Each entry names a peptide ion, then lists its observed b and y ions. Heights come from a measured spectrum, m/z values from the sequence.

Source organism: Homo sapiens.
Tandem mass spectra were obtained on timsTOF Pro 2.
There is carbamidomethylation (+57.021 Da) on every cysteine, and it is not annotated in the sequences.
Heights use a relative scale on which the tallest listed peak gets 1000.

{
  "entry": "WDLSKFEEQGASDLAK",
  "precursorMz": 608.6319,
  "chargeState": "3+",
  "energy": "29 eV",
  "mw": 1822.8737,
  "peaks": [[446.26, 545, "y4"], [533.29, 500, "y5"], [604.33, 659, "y6"], [661.35, 250, "y7"], [661.83, 955, "y12(2+)"], [705.35, 659, "y13(2+)"], [761.89, 932, "y14(2+)"], [789.41, 1000, "y8"], [918.45, 523, "y9"]]
}

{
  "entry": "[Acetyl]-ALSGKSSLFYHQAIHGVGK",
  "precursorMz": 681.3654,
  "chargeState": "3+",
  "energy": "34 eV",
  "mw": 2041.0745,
  "peaks": [[360.22, 584, "y4"], [473.76, 673, "y9(2+)"], [555.30, 376, "y10(2+)"], [628.83, 376, "y11(2+)"], [681.35, 99, "b12(2+)"], [685.37, 1000, "y12(2+)"], [864.96, 386, "y16(2+)"], [908.48, 743, "y17(2+)"], [948.49, 218, "b18(2+)"], [1109.59, 238, "y10"]]
}

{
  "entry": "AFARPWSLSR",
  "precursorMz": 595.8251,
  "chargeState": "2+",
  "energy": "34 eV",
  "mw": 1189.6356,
  "peaks": [[219.11, 564, "b2"], [290.15, 1000, "b3"], [375.24, 968, "y3"], [462.27, 887, "y4"], [648.35, 484, "y5"], [729.38, 871, "b6"], [745.40, 177, "y6"], [816.42, 403, "b7"], [901.50, 436, "y7"], [972.54, 403, "y8"], [1016.53, 500, "b9"]]
}

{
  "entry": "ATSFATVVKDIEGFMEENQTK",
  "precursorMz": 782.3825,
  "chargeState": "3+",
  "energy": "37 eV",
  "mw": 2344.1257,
  "peaks": [[260.12, 153, "b3"], [407.19, 611, "b4"], [440.20, 375, "y7(2+)"], [478.23, 319, "b5"], [490.26, 931, "y4"], [513.73, 139, "y8(2+)"], [542.24, 819, "y9(2+)"], [567.31, 375, "b11(2+)"], [606.76, 917, "y10(2+)"], [619.30, 819, "y5"], [660.35, 611, "b13(2+)"], [748.35, 736, "y6"], [777.41, 625, "b8"], [784.87, 153, "y13(2+)"], [834.40, 153, "y14(2+)"], [879.39, 778, "y7"], [883.94, 1000, "y15(2+)"], [934.46, 722, "y16(2+)"], [969.98, 681, "y17(2+)"], [1020.54, 472, "b10"], [1026.46, 597, "y8"], [1043.51, 639, "y18(2+)"], [1083.48, 972, "y9"], [1087.03, 403, "y19(2+)"], [1133.62, 181, "b11"], [1212.52, 319, "y10"], [1262.66, 153, "b12"], [1319.68, 139, "b13"], [1325.60, 597, "y11"], [1440.63, 528, "y12"], [1568.73, 778, "y13"]]
}

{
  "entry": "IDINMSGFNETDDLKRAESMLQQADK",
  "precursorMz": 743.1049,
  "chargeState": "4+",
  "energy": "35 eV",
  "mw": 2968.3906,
  "peaks": [[229.12, 530, "b2"], [262.14, 87, "y2"], [342.20, 209, "b3"], [456.25, 261, "b4"], [461.24, 96, "y4"], [638.82, 244, "y11(2+)"], [702.38, 530, "y6"], [702.87, 235, "y12(2+)"], [731.34, 226, "b7"], [833.42, 365, "y7"], [874.44, 313, "y15(2+)"], [924.96, 409, "y16(2+)"], [925.44, 226, "b16(2+)"], [989.48, 1000, "y17(2+)"], [1046.50, 348, "y18(2+)"], [1148.55, 104, "y20(2+)"], [1192.06, 104, "y21(2+)"], [1314.61, 113, "y23(2+)"]]
}

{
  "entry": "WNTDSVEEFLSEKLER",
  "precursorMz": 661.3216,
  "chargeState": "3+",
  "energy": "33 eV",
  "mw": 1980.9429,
  "peaks": [[304.16, 109, "y2"], [381.21, 236, "y6(2+)"], [417.25, 336, "y3"], [437.75, 800, "y7(2+)"], [517.20, 436, "b4"], [545.34, 336, "y4"], [575.81, 400, "y9(2+)"], [640.33, 636, "y10(2+)"], [674.38, 354, "y5"], [689.86, 209, "y11(2+)"], [733.38, 236, "y12(2+)"], [761.42, 937, "y6"], [841.42, 373, "y14(2+)"], [874.50, 536, "y7"], [961.39, 209, "b8"], [1021.57, 1000, "y8"], [1150.61, 218, "y9"], [1279.65, 336, "y10"], [1378.72, 100, "y11"]]
}

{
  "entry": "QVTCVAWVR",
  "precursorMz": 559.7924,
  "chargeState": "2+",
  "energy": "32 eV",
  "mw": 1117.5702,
  "peaks": [[329.18, 769, "b3"], [460.27, 571, "y3"], [531.30, 945, "y4"], [630.37, 1000, "y5"], [790.40, 583, "y6"], [845.40, 220, "b7"], [891.45, 352, "y7"], [990.52, 143, "y8"]]
}